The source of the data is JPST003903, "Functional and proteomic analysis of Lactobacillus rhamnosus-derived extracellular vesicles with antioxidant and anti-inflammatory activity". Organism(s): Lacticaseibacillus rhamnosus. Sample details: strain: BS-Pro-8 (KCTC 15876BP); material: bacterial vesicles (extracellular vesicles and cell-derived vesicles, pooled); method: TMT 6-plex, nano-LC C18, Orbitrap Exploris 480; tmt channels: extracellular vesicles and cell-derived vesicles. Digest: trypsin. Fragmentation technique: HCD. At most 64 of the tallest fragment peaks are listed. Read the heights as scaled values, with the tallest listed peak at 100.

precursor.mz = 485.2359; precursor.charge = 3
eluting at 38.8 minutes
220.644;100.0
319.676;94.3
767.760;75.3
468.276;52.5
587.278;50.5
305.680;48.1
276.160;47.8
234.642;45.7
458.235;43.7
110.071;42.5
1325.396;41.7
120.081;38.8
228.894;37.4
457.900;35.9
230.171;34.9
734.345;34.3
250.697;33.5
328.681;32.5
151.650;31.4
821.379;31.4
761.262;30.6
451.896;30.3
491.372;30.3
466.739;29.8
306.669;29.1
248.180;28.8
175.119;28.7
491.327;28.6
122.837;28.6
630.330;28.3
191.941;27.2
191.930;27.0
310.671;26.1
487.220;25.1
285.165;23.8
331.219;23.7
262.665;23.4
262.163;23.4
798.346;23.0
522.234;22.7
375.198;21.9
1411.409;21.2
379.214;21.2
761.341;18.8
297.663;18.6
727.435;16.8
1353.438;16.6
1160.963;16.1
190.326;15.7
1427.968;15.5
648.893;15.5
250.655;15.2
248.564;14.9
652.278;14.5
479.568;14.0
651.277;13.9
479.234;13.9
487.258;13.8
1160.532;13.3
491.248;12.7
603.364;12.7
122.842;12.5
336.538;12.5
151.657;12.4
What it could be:
1) [TMT6plex]-THTSFEM[Oxidation]AER	99%
Modifications: a TMT 6/10/11-plex tag on the N-terminus and oxidation on M7
Theoretical neutral mass: 1452.6870 Da
Error: -0.8 ppm
Intensity explained: 41%
Bonds covered: 8 of 9
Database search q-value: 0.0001
Protein match: Aspartate carbamoyltransferase (pyrB, A0AAC9LZZ2)
Location: 60-69
Organism: Lacticaseibacillus rhamnosus
Precursor neutral mass: 1452.686 Da
Residues whose order the peaks leave open: A8-E9
Annotation: 319.676 b4-H2O++; 468.276 b2; 587.278 y5-CH4SO; 276.160 b3-H2O++; 234.642 b2++; 458.235 y4-CH4SO; 110.071 Imm-H; 120.081 Imm-F; 230.171 cleaved tag; 734.345 y6-CH4SO; 328.681 b4++; 821.379 y7-CH4SO; 466.739 b6++; 175.119 y1; 285.165 b3++; 331.219 b1; 798.346 y6; 522.234 y4; 375.198 y3; 479.568 precursor-H2O+++ 13C; 651.277 y5; 479.234 precursor-H2O+++